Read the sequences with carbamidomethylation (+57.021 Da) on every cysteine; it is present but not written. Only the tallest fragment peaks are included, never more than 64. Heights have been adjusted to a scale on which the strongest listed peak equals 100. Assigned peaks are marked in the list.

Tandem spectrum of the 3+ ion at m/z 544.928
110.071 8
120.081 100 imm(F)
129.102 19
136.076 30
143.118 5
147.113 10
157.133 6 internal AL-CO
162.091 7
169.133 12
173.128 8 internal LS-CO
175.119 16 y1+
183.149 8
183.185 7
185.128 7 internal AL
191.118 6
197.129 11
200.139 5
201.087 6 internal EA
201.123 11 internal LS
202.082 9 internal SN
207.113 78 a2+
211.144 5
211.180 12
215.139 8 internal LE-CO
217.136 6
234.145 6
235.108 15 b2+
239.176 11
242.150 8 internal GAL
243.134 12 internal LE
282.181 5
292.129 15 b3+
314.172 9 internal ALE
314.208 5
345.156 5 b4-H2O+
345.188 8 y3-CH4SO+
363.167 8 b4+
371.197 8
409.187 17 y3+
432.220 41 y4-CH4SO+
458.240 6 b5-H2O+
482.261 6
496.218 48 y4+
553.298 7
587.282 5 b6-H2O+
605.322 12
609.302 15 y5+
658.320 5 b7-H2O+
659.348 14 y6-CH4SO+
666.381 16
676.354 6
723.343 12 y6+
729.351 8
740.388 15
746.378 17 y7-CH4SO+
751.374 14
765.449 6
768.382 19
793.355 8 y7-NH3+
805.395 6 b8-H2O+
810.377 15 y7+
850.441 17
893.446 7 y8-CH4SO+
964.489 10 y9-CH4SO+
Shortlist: {"SFGALEAFSNLSSM[+15.9949]R": "99%"}
PTMs: oxidation on M14
Chemical formula: C70H109N19O24S
Bond coverage: 9 of 14
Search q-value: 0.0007
Measured neutral mass: 1631.762 Da
Residues the ladder does not order: S1-F2, L5-F8, S13-M14
Apparently also in the isolation window: FRPFGYPVIAFTSK [z=3] - y1+ 147.113, y2+ 234.145, y4+ 482.261, y5+ 553.298, b5+ 605.322, y6+ 666.381, y7+ 765.449, b6+ 768.382

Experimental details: The peptides come from proteins digested with trypsin. Acquisition details: instrument Orbitrap Exploris 480, fragmentation HCD.